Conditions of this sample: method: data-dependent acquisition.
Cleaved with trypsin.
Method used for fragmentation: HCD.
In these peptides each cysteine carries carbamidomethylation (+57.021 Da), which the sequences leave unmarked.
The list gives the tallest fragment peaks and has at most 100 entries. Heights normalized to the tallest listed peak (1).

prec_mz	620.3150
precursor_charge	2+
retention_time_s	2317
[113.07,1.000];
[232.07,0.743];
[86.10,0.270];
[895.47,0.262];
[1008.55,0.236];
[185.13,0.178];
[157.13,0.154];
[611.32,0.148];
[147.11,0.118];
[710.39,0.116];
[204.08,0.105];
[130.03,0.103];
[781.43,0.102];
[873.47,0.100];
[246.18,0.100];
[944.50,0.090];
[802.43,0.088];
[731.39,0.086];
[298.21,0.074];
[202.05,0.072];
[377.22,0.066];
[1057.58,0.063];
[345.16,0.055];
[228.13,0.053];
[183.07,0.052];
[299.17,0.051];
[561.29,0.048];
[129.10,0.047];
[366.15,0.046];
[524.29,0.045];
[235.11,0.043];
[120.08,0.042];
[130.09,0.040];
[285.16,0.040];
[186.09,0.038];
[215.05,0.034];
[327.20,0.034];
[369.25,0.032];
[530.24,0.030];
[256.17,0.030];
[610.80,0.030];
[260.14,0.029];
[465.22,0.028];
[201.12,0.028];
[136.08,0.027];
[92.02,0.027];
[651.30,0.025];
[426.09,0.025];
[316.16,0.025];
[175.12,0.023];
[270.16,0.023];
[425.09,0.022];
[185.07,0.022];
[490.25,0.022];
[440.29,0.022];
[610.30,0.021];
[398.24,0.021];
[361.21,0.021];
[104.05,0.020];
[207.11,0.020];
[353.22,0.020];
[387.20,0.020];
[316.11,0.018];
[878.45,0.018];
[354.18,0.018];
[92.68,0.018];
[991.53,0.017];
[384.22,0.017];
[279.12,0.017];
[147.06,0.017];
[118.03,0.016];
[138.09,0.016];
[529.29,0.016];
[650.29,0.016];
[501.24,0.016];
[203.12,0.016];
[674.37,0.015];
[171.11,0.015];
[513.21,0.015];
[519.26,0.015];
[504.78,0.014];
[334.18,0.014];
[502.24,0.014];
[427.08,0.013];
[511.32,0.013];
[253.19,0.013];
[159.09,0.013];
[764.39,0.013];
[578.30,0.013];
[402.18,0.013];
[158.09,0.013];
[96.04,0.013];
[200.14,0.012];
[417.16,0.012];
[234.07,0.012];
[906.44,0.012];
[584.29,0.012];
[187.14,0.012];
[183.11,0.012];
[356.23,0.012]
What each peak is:
ion	m/z
immonium L/I	86.10
immonium M	104.05
immonium F	120.08
y1-H2O	129.10
y1-NH3	130.09
y1	147.11
NA-CO internal	158.09
AV internal	171.11
NA internal	186.09
IN-CO internal	200.14
a2	204.08
SF-CO internal	207.11
IN internal	228.13
b2	232.07
SF internal	235.11
y2	246.18
FM internal	279.12
NAV internal	285.16
INA internal	299.17
VSF-H2O internal	316.16
VSF internal	334.18
b3	345.16
SFM internal	366.15
y3	377.22
INAV internal	398.24
VSFM internal	465.22
y9^2	504.78
b5-NH3	513.21
y4	524.29
b5	530.24
y5	611.32
y6	710.39
y7-NH3	764.39
y7	781.43
y8-NH3	878.45
y8	895.47
y9-NH3	991.53
y9	1008.55
Proposed sequence: [Carbamyl]-GMINAVSFMVK
Certainty: 70%
Neutral mass: 1238.615 Da